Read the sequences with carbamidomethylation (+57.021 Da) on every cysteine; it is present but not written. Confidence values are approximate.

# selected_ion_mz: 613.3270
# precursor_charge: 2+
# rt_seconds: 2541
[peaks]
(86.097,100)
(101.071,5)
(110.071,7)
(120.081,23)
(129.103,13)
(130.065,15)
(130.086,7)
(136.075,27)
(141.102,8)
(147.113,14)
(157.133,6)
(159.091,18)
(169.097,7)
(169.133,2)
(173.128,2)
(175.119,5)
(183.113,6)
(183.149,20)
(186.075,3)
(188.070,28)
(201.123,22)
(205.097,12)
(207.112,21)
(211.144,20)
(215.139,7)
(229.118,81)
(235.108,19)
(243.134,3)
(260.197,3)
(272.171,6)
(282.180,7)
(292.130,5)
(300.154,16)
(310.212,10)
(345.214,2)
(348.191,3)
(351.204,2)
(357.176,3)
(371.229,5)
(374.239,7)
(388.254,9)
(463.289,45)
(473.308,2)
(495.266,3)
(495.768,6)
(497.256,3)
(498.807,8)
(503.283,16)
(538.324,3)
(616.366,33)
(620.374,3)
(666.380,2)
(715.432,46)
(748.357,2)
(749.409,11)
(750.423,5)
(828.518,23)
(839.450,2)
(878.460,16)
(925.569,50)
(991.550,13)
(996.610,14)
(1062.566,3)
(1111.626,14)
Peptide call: YAIEEFVNLK
Probability correct: 0.99
Close rivals: -
PTMs: none
Monoisotopic mass: 1224.6390 Da
Mass error: +0.3 ppm
Share of listed intensity explained: 30%
Backbone bonds with an ion: 7 of 9
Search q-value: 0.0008
Observed mass: 1224.639 Da
Order taken from the database: Y1-A2
Fragment ions:
* 86.097 = imm(L/I)
* 120.081 = imm(F)
* 129.103 = y1-H2O
* 130.086 = y1-NH3
* 136.075 = imm(Y)
* 147.113 = y1
* 207.112 = a2
* 235.108 = b2
* 260.197 = y2
* 348.191 = b3
* 374.239 = y3
* 473.308 = y4
* 620.374 = y5
* 878.460 = y7
* 991.550 = y8
Likely co-fragmented peptide: IDAPLVLDQLK, charge 2, m/z 612.86; its peaks: b2 229.118, b3 300.154, y3 388.254, y4 503.283, y5 616.366, y6 715.432, y7 828.518, y8 925.569, y9 996.610, y10 1111.626

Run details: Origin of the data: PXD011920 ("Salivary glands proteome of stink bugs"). Conditions of this sample: material: salivary glands (mature females); extract: soluble protein, trypsin digest. Enzyme: trypsin. Run on Q Exactive Plus.